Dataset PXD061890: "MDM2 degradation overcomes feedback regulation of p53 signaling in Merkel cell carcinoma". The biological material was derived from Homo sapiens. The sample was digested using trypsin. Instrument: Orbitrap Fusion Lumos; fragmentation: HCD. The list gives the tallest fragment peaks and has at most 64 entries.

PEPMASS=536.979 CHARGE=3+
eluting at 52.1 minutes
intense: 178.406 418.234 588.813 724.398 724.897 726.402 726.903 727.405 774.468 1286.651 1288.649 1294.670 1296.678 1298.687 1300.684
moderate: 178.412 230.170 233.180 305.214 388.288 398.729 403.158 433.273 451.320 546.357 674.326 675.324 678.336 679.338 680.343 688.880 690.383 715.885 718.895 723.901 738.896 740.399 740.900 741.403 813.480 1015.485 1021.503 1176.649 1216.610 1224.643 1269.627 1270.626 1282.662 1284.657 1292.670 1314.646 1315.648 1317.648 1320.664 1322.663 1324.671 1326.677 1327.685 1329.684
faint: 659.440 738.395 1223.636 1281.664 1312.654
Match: [TMTpro]-QLLDFSQK[TMTpro] + a sodium ion in place of a proton (+21.982 Da) (site open), probability 35%
Precursor neutral mass: 1607.915 Da
Identified fragments:
m/z 305.214: cleaved tag
m/z 433.273: b(1)
m/z 451.320: y(1)
m/z 813.480: y(4)
m/z 398.729: y(4)-NH3^2
m/z 546.357: b(2)
m/z 1176.649: y(7)
m/z 659.440: b(3)